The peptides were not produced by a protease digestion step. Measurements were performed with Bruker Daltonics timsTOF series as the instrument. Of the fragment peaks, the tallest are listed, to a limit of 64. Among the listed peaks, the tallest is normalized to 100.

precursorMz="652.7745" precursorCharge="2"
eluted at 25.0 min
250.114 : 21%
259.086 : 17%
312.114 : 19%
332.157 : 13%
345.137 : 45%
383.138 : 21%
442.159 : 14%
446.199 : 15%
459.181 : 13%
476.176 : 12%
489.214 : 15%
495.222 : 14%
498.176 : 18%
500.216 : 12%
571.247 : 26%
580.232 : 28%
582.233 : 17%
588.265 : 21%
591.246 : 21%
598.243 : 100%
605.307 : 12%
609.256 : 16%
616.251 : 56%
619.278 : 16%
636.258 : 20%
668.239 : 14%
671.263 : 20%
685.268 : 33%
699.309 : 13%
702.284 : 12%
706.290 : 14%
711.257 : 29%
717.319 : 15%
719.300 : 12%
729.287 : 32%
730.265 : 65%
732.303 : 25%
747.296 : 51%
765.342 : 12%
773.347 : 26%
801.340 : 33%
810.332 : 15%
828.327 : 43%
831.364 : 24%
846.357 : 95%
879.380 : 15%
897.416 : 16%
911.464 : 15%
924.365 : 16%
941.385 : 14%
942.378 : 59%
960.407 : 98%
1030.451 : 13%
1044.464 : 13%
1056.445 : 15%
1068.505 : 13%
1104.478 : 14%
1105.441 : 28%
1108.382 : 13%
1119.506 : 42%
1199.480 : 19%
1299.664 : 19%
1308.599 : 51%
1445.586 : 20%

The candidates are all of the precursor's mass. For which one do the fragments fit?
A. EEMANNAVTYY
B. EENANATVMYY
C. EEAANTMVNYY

Candidate C, EEAANTMVNYY. Matched b and y ions stand at 4 for A, 4 for B and 7 for C.

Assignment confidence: very strong
Fragment assignments: 259.086 b2; 312.114 b3-H2O; 332.157 int TMV; 345.137 y2; 383.138 b4-H2O; 442.159 y3-NH3; 446.199 int NTMV; 459.181 y3; 498.176 b5-NH3; 588.265 a6; 598.243 b6-H2O; 616.251 b6; 719.300 a7; 729.287 b7-H2O; 730.265 b7-NH3; 747.296 b7; 773.347 y6-NH3; 828.327 b8-H2O; 846.357 b8; 942.378 b9-H2O; 960.407 b9; 1105.441 b10-H2O